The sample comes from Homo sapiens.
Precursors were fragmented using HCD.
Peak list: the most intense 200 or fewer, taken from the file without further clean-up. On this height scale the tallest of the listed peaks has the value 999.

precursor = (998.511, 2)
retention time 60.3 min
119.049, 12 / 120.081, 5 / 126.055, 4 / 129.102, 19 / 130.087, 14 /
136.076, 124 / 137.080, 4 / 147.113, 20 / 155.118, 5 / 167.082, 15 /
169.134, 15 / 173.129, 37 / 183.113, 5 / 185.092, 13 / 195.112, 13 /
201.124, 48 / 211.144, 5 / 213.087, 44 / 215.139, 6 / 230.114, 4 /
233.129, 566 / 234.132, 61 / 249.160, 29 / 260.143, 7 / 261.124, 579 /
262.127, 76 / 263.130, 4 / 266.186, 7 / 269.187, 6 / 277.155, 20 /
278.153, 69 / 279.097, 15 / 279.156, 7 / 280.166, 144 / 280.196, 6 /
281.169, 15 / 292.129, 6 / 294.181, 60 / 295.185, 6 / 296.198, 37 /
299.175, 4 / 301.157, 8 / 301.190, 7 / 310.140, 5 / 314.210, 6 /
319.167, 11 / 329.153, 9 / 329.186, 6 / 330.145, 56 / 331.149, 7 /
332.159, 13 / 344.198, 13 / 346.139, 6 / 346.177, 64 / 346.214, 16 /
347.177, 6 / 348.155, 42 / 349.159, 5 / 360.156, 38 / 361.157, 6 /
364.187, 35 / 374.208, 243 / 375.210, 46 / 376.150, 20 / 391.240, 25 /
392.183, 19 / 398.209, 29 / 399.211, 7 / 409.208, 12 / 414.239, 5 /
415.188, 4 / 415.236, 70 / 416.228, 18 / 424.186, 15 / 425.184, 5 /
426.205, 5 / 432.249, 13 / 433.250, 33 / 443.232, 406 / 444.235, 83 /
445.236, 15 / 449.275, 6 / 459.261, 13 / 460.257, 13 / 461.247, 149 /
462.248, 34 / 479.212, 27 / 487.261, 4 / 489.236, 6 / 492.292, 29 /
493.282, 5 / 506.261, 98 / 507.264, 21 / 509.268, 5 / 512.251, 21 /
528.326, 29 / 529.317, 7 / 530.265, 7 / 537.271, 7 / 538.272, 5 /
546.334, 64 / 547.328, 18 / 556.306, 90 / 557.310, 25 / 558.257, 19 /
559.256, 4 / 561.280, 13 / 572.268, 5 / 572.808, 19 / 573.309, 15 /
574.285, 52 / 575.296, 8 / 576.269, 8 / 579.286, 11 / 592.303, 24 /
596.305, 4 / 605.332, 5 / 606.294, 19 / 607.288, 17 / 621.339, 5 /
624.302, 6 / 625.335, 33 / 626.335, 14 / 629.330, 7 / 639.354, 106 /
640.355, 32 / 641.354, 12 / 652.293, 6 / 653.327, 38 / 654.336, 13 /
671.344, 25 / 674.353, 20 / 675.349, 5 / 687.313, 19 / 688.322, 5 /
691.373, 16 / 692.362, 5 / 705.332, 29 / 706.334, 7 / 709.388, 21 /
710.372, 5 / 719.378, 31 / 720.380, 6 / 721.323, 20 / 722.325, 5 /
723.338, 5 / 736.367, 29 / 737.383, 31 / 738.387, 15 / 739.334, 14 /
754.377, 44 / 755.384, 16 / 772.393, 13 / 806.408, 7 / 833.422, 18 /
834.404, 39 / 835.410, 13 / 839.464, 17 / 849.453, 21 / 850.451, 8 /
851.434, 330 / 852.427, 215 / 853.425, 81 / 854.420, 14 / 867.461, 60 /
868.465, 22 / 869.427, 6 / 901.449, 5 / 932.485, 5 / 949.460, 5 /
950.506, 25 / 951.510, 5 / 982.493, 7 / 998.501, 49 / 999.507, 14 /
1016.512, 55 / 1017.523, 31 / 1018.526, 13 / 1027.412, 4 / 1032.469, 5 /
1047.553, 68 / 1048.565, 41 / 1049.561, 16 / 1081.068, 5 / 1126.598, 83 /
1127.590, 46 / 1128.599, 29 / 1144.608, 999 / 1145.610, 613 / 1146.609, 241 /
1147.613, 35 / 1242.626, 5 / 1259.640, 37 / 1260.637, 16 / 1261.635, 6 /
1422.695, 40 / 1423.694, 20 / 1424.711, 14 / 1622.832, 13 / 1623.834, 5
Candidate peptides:
1) PYLSIYDPPVPDFTIMK (firm)
Mods: none
Elemental formula: C96H142N18O26S
Cleavages seen: 15 of 16
Protein: Mannose-6-phosphate isomerase (MPI, P34949)
Organism: Homo sapiens
Observed mass: 1995.007 Da
Peak labels: 120.081 immonium F, 129.102 y1-H2O+, 130.087 y1-NH3+, 136.076 immonium Y, 137.080 immonium Y M+1, 147.113 y1+, 173.129 internal-LS-CO, 183.113 internal-LS-H2O, 185.092 internal-DP-CO, 195.112 internal-PP, 201.124 internal-LS, 213.087 internal-DP, 215.139 internal-TI, 233.129 a2+, 234.132 a2+ M+1, 249.160 internal-YL-CO, 260.143 y2-H2O+, 261.124 b2+, 262.127 b2+ M+1, 263.130 b2+ M+2, 277.155 internal-YL, 278.153 y2+, 279.097 internal-YD, 279.156 y2+ M+1, 294.181 internal-PPV, 295.185 internal-PPV M+1, 296.198 internal-LSI-H2O, 310.140 internal-DPP, 314.210 internal-LSI, 346.177 internal-YLS-H2O, 346.214 a3+, 347.177 internal-YLS-H2O M+1, 360.156 internal-PDF, 361.157 internal-PDF M+1, 364.187 internal-YLS, 374.208 b3+, 375.210 b3+ M+1, 376.150 internal-YDP, 391.240 y3+, 392.183 internal-IYD, 409.208 internal-DPPV, 443.232 b4-H2O+, 444.235 b4-H2O+ M+1, 445.236 b4-H2O+ M+2, 461.247 b4+, 462.248 b4+ M+1, 479.212 internal-SIYD, 489.236 internal-IYDP, 492.292 y4+, 506.261 internal-PPVPD, 507.264 internal-PPVPD M+1, 556.306 b5-H2O+, 557.310 b5-H2O+ M+1, 572.808 y10++, 573.309 y10++ M+1, 574.285 internal-PDFTI, 621.339 y5-H2O+, 639.354 y5+, 640.355 y5+ M+1, 641.354 y5+ M+2, 653.327 internal-PPVPDF, 654.336 internal-PPVPDF M+1, 705.332 internal-PDFTIM, 706.334 internal-PDFTIM M+1, 709.388 a6+, 719.378 b6-H2O+, 720.380 b6-H2O+ M+1, 736.367 y6-H2O+, 737.383 b6+, 738.387 b6+ M+1, 754.377 y6+, 755.384 y6+ M+1, 833.422 y7-H2O+, 834.404 b7-H2O+, 835.410 b7-H2O+ M+1, 851.434 y7+, 932.485 y8-H2O+, 949.460 b8+, 950.506 y8+, 951.510 y8+ M+1, 1047.553 y9+, 1048.565 y9+ M+1, 1049.561 y9+ M+2, 1126.598 y10-H2O+, 1144.608 y10+, 1145.610 y10+ M+1, 1146.609 y10+ M+2, 1147.613 y10+ M+3, 1242.626 b11+, 1259.640 y11+, 1260.637 y11+ M+1, 1261.635 y11+ M+2, 1422.695 y12+, 1423.694 y12+ M+1, 1622.832 y14+, 1623.834 y14+ M+1